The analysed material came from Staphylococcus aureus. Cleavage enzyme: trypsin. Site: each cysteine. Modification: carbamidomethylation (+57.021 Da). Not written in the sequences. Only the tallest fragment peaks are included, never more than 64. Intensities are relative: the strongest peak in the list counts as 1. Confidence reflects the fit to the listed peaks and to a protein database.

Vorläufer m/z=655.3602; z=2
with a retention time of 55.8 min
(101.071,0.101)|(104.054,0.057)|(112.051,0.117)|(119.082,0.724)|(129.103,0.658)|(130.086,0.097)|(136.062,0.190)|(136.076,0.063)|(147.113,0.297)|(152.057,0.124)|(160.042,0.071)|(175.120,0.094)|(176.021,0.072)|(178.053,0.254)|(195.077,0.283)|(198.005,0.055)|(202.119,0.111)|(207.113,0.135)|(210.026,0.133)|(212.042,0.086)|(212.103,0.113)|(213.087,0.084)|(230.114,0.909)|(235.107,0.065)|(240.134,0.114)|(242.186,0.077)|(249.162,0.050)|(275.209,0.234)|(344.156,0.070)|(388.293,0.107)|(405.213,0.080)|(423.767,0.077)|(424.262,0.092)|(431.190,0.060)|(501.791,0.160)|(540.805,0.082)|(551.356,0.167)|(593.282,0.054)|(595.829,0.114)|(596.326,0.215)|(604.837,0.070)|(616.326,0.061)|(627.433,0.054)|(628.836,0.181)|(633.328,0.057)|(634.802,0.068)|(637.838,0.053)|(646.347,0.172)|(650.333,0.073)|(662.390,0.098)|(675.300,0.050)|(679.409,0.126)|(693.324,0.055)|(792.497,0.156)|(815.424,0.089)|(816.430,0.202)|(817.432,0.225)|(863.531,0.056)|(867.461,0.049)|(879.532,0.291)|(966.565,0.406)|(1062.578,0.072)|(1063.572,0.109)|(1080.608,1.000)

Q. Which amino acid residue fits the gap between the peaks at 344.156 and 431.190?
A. gap=87.034; residue=serine (S); residue mass=87.032

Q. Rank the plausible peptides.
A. TQNSSIQYLKK (99%)

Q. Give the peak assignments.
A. immonium Q at 101.071; y1-18 at 129.103; y1-17 at 130.086; immonium Y at 136.076; y1 at 147.113; a2 at 202.119; b2-18 at 212.103; b2-17 at 213.087; b2 at 230.114; LK internal at 242.186; y2 at 275.209; b3 at 344.156; y3 at 388.293; IQY internal at 405.213; b4 at 431.190; y9^2+ at 540.805; y4 at 551.356; y10-18^2+ at 595.829; y10-17^2+ at 596.326; y10^2+ at 604.837; y5-17 at 662.390; y5 at 679.409; y6 at 792.497; y7 at 879.532; y8 at 966.565; y9-17 at 1063.572; y9 at 1080.608

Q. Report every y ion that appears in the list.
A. y1, y2, y3, y4, y5, y6, y7, y8, y9 and y10.

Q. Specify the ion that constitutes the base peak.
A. Peak at m/z 1080.608, assigned y9: the last 9 residues (NSSIQYLKK), charge 1+.

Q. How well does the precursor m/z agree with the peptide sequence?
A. The calculated m/z comes out at 655.3592, for an error of +1.6 ppm.